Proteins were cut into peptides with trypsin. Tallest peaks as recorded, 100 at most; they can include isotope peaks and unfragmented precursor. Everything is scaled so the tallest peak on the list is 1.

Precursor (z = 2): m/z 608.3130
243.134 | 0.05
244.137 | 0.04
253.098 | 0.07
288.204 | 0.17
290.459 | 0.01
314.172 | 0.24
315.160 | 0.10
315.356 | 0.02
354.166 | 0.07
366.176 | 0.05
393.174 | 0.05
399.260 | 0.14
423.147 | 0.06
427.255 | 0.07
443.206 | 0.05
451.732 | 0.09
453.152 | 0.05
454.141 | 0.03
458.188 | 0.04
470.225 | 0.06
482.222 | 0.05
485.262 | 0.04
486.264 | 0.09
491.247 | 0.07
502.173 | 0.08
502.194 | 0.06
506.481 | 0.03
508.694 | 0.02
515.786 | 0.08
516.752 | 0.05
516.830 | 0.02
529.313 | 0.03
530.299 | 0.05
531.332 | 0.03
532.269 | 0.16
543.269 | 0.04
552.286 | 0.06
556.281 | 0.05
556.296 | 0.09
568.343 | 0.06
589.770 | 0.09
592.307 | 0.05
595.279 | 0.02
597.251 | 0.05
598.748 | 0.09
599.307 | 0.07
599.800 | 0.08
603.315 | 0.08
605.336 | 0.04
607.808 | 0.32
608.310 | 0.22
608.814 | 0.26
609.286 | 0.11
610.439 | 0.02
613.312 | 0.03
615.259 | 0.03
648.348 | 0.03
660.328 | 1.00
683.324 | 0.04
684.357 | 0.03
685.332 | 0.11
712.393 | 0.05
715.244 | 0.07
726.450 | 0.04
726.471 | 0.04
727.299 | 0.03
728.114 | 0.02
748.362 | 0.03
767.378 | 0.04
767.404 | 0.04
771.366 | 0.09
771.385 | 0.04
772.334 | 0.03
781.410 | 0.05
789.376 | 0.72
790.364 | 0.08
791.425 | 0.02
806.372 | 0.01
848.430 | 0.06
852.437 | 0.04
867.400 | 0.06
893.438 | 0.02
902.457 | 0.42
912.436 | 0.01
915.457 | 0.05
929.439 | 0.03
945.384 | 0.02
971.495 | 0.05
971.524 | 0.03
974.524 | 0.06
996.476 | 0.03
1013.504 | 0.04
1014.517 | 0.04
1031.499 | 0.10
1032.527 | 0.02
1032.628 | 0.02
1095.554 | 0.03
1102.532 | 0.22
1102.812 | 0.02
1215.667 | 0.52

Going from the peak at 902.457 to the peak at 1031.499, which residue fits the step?
Here the gap is 129.042, a match for glutamate (E) with its residue mass of 129.043.

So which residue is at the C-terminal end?
Arginine, R.

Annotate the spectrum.
243.134 = int EI | 288.204 = y2 | 314.172 = b3 | 399.260 = a4 | 427.255 = b4 | 451.732 = y8++ | 532.269 = y4 | 543.269 = y10-NH3++ | 556.296 = b5 | 599.307 = precursor-H2O++ | 599.800 = precursor-NH3++ | 603.315 = y5 | 608.310 = precursor++ | 608.814 = precursor++ isotope | 613.312 = b6 | 660.328 = y6 | 684.357 = b7 | 771.366 = y7-H2O | 772.334 = y7-NH3 | 789.376 = y7 | 902.457 = y8 | 1013.504 = y9-H2O | 1031.499 = y9 | 1102.532 = y10

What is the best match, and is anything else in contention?
IAEIEGAEDIR, very high, 99%

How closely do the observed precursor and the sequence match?
Using the theoretical m/z of 608.3144, one obtains an error of -2.3 ppm.